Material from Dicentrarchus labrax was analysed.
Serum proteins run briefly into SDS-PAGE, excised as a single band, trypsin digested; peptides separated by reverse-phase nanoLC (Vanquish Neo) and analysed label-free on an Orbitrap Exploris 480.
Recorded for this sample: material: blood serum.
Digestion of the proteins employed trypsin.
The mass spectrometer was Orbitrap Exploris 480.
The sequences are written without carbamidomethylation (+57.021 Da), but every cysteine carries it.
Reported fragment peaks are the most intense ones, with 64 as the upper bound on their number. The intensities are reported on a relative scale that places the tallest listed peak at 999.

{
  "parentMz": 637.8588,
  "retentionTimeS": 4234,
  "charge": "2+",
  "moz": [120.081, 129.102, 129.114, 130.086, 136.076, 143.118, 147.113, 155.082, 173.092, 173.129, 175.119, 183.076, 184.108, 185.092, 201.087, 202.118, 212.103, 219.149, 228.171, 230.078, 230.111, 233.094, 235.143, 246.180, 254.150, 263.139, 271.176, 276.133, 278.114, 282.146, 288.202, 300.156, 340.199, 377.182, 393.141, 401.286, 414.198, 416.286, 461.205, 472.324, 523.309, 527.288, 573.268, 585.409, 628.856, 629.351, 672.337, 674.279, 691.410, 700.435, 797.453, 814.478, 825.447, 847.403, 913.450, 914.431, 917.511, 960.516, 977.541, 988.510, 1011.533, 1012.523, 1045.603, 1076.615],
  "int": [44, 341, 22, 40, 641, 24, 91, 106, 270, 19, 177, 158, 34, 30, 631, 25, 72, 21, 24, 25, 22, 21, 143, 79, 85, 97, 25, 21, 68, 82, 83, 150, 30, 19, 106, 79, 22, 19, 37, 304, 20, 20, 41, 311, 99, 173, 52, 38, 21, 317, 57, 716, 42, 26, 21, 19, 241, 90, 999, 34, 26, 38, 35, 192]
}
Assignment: QTKPEFQAVVK (90%)
Modifications: none
Molecular formula: C58H95N15O17
Calculated mass: 1273.7030 Da
Error: +0.0 ppm
Explained intensity: 18%
Bond coverage: 6 of 10
Protein: Apolipoprotein A-II (apoa2, A0A8P4KSP4)
Protein's organism: Dicentrarchus labrax
Neutral mass: 1273.703 Da
Peptide ends: one end was not made by the enzyme
Order not shown by the fragments: Q1-T2, P4-E5, F6-Q7, A8-V9
Fragment matches: immonium F at 120.081 | y(1)-H2O+ at 129.102 | y(1)-NH3+ at 130.086 | y(1)+ at 147.113 | a(2)+ at 202.118 | b(2)-H2O+ at 212.103 | y(2)-H2O+ at 228.171 | b(2)+ at 230.111 | y(2)+ at 246.180 | b(3)-H2O+ at 340.199 | y(4)+ at 416.286 | y(9)++ at 523.309 | p-H2O++ at 628.856 | p-NH3++ at 629.351 | y(6)+ at 691.410 | b(8)-NH3+ at 913.450 | y(8)+ at 917.511 | b(9)-H2O+ at 1011.533 | b(9)-NH3+ at 1012.523 | y(9)+ at 1045.603